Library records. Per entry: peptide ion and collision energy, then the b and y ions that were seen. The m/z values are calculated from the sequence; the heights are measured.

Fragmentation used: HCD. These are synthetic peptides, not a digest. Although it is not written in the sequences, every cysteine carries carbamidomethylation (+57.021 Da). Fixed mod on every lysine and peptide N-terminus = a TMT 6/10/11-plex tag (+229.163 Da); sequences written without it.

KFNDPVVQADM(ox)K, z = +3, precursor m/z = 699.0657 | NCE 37
294.218 (20) = b1++
376.276 (70) = y1
424.773 (50) = b3++
482.287 (999) = b4++
523.311 (50) = y2
530.813 (150) = b5++
580.347 (280) = b6++
587.428 (20) = b1
629.882 (110) = b7++
638.338 (30) = y3
693.911 (70) = b8++
709.375 (40) = y4
729.429 (20) = b9++
786.943 (30) = b10++
837.434 (40) = y5
848.539 (20) = b3
936.502 (20) = y6
963.566 (110) = b4
1132.623 (40) = y8
1159.688 (40) = b6
1258.756 (20) = b7

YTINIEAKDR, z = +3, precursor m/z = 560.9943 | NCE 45
175.119 (999) = y1
290.146 (80) = y2
324.206 (20) = y3++
359.724 (160) = y4++
393.234 (470) = b1
424.245 (20) = y5++
480.787 (30) = y6++
494.281 (869) = b2
537.809 (50) = y7++
594.351 (50) = y8++
607.365 (400) = b3
644.875 (80) = y9++
647.404 (30) = y3
718.441 (140) = y4
721.408 (699) = b4
753.932 (50) = b9++
834.492 (90) = b5
847.484 (140) = y5
960.568 (80) = y6
963.535 (110) = b6
1034.572 (40) = b7
1074.610 (160) = y7
1187.695 (70) = y8
1288.742 (60) = y9

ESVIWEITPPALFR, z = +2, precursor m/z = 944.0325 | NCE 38
175.119 (400) = y1
322.187 (80) = y2
359.213 (579) = b1
435.271 (60) = y3
446.245 (859) = b2
506.309 (20) = y4
545.313 (999) = b3
603.361 (60) = y5
658.397 (689) = b4
700.414 (440) = y6
801.462 (140) = y7
844.477 (150) = b5
914.546 (160) = y8
973.519 (280) = b6
1043.588 (130) = y9
1086.603 (90) = b7
1187.651 (80) = b8
1229.668 (190) = y10
1342.752 (110) = y11
1441.820 (30) = y12
1528.852 (40) = y13

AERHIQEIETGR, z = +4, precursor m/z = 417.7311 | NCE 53
167.098 (24) = y3++
175.119 (831) = y1
232.140 (554) = y2
241.808 (24) = b4+++
293.679 (999) = b3++
301.207 (421) = b1
333.188 (795) = y3
362.209 (493) = b4++
418.751 (156) = b5++
430.250 (578) = b2
462.231 (445) = y4
482.780 (96) = b6++
575.315 (36) = y5
586.351 (566) = b3

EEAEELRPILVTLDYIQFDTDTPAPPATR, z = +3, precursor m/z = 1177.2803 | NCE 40
175.119 (190) = y1
271.158 (20) = y5++
276.167 (40) = y2
347.204 (30) = y3
359.213 (160) = b1
444.257 (60) = y4
488.255 (140) = b2
541.309 (290) = y5
543.785 (80) = b7++
559.292 (80) = b3
592.311 (30) = b8++
612.346 (50) = y6
648.854 (50) = b9++
688.335 (170) = b4
705.396 (80) = b10++
709.399 (270) = y7
754.930 (90) = b11++
805.454 (110) = b12++
810.447 (649) = y8
817.378 (230) = b5
861.996 (40) = b13++
919.509 (999) = b14++
925.474 (80) = y9
930.462 (90) = b6
1001.041 (200) = b15++
1026.521 (250) = y10
1057.583 (60) = b16++
1121.612 (70) = b17++
1141.548 (80) = y11
1252.660 (50) = b19++
1288.617 (90) = y12
1416.675 (40) = y13
1692.823 (30) = y15
1838.011 (40) = b14

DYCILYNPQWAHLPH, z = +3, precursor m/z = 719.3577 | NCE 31
156.077 (290) = y1
253.130 (480) = y2
366.214 (100) = y3
493.254 (709) = y8++
503.272 (80) = y4
508.260 (220) = b2
550.275 (110) = y9++
574.310 (170) = y5
668.291 (430) = b3
760.389 (190) = y6
781.375 (999) = b4
894.459 (869) = b5
895.930 (80) = b12++
952.472 (110) = b13++
985.500 (559) = y8
1057.523 (340) = b6
1099.543 (150) = y9
1171.566 (390) = b7
1262.607 (110) = y10

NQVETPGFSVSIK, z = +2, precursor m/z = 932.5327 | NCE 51
344.213 (999) = b1
376.276 (240) = y1
472.272 (869) = b2
489.360 (60) = y2
571.340 (220) = b3
576.392 (60) = y3
700.383 (190) = b4
801.430 (40) = b5
955.505 (10) = b7

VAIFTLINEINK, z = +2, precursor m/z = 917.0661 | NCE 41
329.239 (659) = b1
376.276 (260) = y1
400.276 (999) = b2
490.319 (310) = y2
513.360 (519) = b3
603.403 (150) = y3
660.428 (290) = b4
732.445 (70) = y4
761.476 (290) = b5
846.488 (120) = y5
874.560 (130) = b6
959.572 (70) = y6
987.644 (60) = b7
1072.656 (30) = y7
1101.687 (30) = b8
1173.704 (30) = y8
1230.729 (30) = b9
1320.772 (30) = y9
1504.894 (10) = y11

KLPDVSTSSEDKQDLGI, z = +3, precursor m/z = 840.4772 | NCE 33
189.123 (30) = y2
294.218 (50) = b1++
302.207 (10) = y3
350.760 (140) = b2++
399.286 (10) = b3++
456.800 (999) = b4++
506.334 (140) = b5++
545.293 (10) = y5
549.850 (180) = b6++
587.428 (50) = b1
600.374 (130) = b7++
643.890 (90) = b8++
687.406 (60) = b9++
700.512 (60) = b2
751.927 (70) = b10++
809.440 (170) = b11++
902.551 (90) = y6
912.592 (40) = b4
988.069 (40) = b12++
1011.660 (20) = b5
1017.578 (50) = y7
1052.099 (20) = b13++
1098.692 (20) = b6
1109.612 (30) = b14++
1146.620 (30) = y8
1233.652 (50) = y9
1320.684 (50) = y10
1421.732 (20) = y11
1508.764 (20) = y12
1607.833 (30) = y13

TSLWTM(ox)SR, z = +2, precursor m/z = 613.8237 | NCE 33
175.119 (999) = y1
262.151 (333) = y2
331.218 (666) = b1
418.250 (333) = b2
531.334 (999) = b3
717.413 (999) = b4
818.461 (999) = b5
896.429 (333) = y7

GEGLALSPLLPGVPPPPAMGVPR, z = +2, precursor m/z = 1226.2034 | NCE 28
272.172 (40) = y2
416.234 (40) = b2
428.262 (20) = y4
473.256 (20) = b3
586.340 (70) = b4
657.377 (150) = b5
727.392 (10) = y7
770.461 (310) = b6
824.445 (30) = y8
841.477 (10) = y17++
857.493 (480) = b7
921.497 (60) = y9
1018.550 (999) = y10
1067.630 (140) = b9
1117.619 (10) = y11
1174.640 (30) = y12
1180.714 (619) = b10
1271.693 (609) = y13
1334.788 (30) = b12
1384.777 (60) = y14
1433.857 (490) = b13
1530.909 (20) = b14
1594.914 (170) = y16
1681.946 (70) = y17
1795.030 (20) = y18

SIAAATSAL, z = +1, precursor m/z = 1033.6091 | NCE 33
203.139 (10) = y2
317.202 (360) = b1
430.286 (509) = b2
501.323 (829) = b3
572.361 (999) = b4
643.398 (819) = b5
744.445 (460) = b6
831.477 (270) = b7
902.514 (170) = b8